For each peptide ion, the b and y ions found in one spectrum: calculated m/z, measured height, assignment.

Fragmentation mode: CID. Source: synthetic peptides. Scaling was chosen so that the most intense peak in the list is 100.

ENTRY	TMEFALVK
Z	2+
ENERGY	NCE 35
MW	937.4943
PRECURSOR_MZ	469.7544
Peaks
(147.113 2.0) y1
(233.095 24.0) b2
(246.181 2.0) y2
(359.265 2.0) y3
(362.138 5.0) b3
(419.231 5.0) y7^2
(430.302 3.0) y4
(577.371 16.0) y5
(693.328 2.0) b6
(706.413 100.0) y6
(792.396 3.0) b7
(837.454 3.0) y7
$$$$

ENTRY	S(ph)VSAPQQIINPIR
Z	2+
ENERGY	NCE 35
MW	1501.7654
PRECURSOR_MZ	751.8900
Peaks
(267.074 10.0) b2
(288.203 1.0) y2
(354.106 11.0) b3
(385.256 43.0) y3
(425.143 7.0) b4
(427.266 1.0) y7^2
(491.296 2.0) y8^2
(499.299 74.0) y4
(522.196 4.0) b5
(539.822 52.0) y9^2
(575.341 34.0) y10^2
(612.383 39.0) y5
(618.857 45.0) y11^2
(650.255 3.0) b6
(668.391 2.0) y12^2
(725.467 29.0) y6
(778.313 10.0) b7
(853.525 11.0) y7
(891.397 5.0) b8
(981.584 2.0) y8
(1004.481 9.0) b9
(1078.637 100.0) y9
(1118.524 18.0) b10
(1149.674 11.0) y10
(1236.706 3.0) y11
(1328.661 4.0) b12
$$$$

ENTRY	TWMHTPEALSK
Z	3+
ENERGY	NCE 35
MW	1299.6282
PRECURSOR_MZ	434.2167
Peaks
(147.113 2.8) y1
(234.145 2.8) y2
(278.620 1.4) b4^2
(288.134 62.0) b2
(322.684 16.9) y6^2
(329.144 15.5) b5^2
(347.229 2.8) y3
(373.208 8.5) y7^2
(377.671 2.8) b6^2
(418.266 5.6) y4
(419.175 9.9) b3
(442.192 4.2) b7^2
(477.711 2.8) b8^2
(507.258 100.0) y9^2
(534.253 2.8) b9^2
(547.309 1.4) y5
(556.234 5.6) b4
(577.769 1.4) b10^2
(600.298 29.6) y10^2
(644.361 19.7) y6
(657.281 4.2) b5
(745.409 8.5) y7
$$$$

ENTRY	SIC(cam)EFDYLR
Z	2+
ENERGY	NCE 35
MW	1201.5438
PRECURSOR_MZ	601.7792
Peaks
(175.119 2.0) y1
(201.123 5.0) b2
(288.203 5.0) y2
(357.184 2.0) y5^2
(361.154 5.0) b3
(451.266 7.0) y3
(490.197 6.0) b4
(501.721 100.0) y7^2
(558.263 11.0) y8^2
(566.293 12.0) y4
(637.265 4.0) b5
(713.362 12.0) y5
(752.292 3.0) b6
(842.404 18.0) y6
(915.355 1.0) b7
(1002.435 38.0) y7
(1028.439 4.0) b8
$$$$

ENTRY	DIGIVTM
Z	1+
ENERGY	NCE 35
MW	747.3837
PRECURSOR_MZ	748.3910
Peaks
(229.118 4.0) b2
(251.106 2.0) y2
(286.140 20.0) b3
(350.174 10.0) y3
(399.224 50.0) b4
(463.258 5.0) y4
(498.292 100.0) b5
(520.280 9.0) y5
(599.340 73.0) b6
(633.364 2.0) y6
$$$$

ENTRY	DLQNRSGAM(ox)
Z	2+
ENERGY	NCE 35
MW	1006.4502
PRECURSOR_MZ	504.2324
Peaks
(166.053 24.0) y1
(229.118 20.0) b2
(237.090 11.0) y2
(294.112 18.0) y3
(357.177 17.0) b3
(381.144 100.0) y4
(390.177 95.0) y7^2
(446.719 5.0) y8^2
(471.220 12.0) b4
(537.245 21.0) y5
(627.321 61.0) b5
(651.288 63.0) y6
(714.353 25.0) b6
(771.374 10.0) b7
(779.346 38.0) y7
(842.411 49.0) b8
$$$$